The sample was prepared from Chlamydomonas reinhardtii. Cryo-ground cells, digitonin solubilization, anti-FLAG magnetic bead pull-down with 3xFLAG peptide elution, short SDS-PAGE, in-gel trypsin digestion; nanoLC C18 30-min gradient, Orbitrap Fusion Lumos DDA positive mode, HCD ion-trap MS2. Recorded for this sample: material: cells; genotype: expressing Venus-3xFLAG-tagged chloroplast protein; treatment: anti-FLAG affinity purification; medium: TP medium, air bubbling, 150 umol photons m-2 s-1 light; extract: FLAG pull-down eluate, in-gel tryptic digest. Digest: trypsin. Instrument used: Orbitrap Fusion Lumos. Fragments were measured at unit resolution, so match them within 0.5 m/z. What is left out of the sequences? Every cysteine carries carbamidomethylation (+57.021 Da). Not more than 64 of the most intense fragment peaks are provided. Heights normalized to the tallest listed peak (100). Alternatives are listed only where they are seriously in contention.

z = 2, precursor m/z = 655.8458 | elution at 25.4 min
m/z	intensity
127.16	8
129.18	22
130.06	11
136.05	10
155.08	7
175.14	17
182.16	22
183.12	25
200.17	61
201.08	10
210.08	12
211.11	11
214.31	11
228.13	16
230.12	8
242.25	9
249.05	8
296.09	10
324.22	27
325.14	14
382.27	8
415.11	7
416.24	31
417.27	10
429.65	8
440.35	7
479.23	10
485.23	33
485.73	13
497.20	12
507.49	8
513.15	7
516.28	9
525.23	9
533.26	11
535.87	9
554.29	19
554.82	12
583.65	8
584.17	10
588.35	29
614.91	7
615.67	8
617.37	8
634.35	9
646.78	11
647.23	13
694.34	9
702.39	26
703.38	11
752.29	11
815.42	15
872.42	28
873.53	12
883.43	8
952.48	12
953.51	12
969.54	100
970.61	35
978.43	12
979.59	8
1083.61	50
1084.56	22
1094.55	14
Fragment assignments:
175.14 y1
416.24 y3
588.35 y5
702.39 y6
815.42 y7
872.42 y8
969.54 y9
485.23 y9++
1083.61 y10
228.13 b2
513.15 y4-H2O
952.48 y9-NH3
210.08 b2-H2O
324.22 b3-H2O
479.23 b5-NH3
200.17 a2
646.78 precursor-H2O++
417.27 y3 isotope
703.38 y6 isotope
873.53 y8 isotope
970.61 y9 isotope
1084.56 y10 isotope
Best candidate: QVNPGLNGDQIR
Certainty: confident, 99%
Modified residues: none | Elemental formula: C54H91N19O19 | Theoretical neutral mass: 1309.6739 Da | Bond coverage: 8 of 11 | Protein: Uncharacterized protein (CHLRE_06g270750v5, A0A2K3DND3) | Protein's organism: Chlamydomonas reinhardtii | Order not shown by the fragments: Q1-V2, G8-D9, Q10-I11